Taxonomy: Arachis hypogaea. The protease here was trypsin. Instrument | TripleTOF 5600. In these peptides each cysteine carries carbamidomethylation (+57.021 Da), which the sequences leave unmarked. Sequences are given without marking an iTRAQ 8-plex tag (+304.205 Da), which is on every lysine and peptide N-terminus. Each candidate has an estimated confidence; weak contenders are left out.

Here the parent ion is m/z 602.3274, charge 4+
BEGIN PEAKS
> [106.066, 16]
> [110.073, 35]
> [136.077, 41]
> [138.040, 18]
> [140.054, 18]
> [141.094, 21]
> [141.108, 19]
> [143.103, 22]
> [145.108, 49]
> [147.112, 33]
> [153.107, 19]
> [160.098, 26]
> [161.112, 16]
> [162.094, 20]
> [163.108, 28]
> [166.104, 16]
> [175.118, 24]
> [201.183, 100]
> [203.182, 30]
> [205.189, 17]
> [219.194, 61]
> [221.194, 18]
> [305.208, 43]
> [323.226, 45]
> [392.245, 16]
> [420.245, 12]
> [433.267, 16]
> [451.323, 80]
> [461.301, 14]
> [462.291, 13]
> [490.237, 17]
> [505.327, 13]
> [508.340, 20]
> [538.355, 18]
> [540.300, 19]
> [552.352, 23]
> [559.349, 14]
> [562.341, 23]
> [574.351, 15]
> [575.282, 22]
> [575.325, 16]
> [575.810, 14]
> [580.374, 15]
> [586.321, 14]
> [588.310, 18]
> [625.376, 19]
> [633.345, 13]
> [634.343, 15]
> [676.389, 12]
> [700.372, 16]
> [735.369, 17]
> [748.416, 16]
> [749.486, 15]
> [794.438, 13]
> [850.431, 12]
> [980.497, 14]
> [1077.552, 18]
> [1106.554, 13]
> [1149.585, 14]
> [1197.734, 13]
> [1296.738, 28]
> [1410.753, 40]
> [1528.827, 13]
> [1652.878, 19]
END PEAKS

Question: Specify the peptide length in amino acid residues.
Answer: Length: 13 residues.

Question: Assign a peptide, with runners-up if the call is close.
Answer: SLDDKENIEESSK
Conf.: 0.99

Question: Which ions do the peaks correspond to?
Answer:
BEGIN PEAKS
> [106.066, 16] ?
> [110.073, 35] ?
> [136.077, 41] ?
> [138.040, 18] ?
> [140.054, 18] ?
> [141.094, 21] ?
> [141.108, 19] ?
> [143.103, 22] ?
> [145.108, 49] ?
> [147.112, 33] ?
> [153.107, 19] ?
> [160.098, 26] ?
> [161.112, 16] ?
> [162.094, 20] ?
> [163.108, 28] ?
> [166.104, 16] ?
> [175.118, 24] ?
> [201.183, 100] ?
> [203.182, 30] ?
> [205.189, 17] ?
> [219.194, 61] ?
> [221.194, 18] ?
> [305.208, 43] ?
> [323.226, 45] ?
> [392.245, 16] b1+
> [420.245, 12] ?
> [433.267, 16] ?
> [451.323, 80] y1+
> [461.301, 14] ?
> [462.291, 13] ?
> [490.237, 17] ?
> [505.327, 13] b2+
> [508.340, 20] ?
> [538.355, 18] y2+
> [540.300, 19] ?
> [552.352, 23] ?
> [559.349, 14] ?
> [562.341, 23] ?
> [574.351, 15] ?
> [575.282, 22] ?
> [575.325, 16] ?
> [575.810, 14] ?
> [580.374, 15] ?
> [586.321, 14] ?
> [588.310, 18] ?
> [625.376, 19] y3+
> [633.345, 13] ?
> [634.343, 15] ?
> [676.389, 12] ?
> [700.372, 16] ?
> [735.369, 17] b4+
> [748.416, 16] ?
> [749.486, 15] ?
> [794.438, 13] ?
> [850.431, 12] ?
> [980.497, 14] ?
> [1077.552, 18] ?
> [1106.554, 13] ?
> [1149.585, 14] ?
> [1197.734, 13] ?
> [1296.738, 28] b6+
> [1410.753, 40] b7+
> [1528.827, 13] ?
> [1652.878, 19] b9+
END PEAKS

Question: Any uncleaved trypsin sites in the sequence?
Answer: The peptide has 1, after K5.

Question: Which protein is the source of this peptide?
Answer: Proton pump-interactor (Ahy_B10g106421, A0A444XAT7), residues 712 to 724.

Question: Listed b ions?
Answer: b1, b2, b4, b6, b7 and b9.

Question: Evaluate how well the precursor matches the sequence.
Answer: We calculate m/z 602.3336, so the error is -10.3 ppm.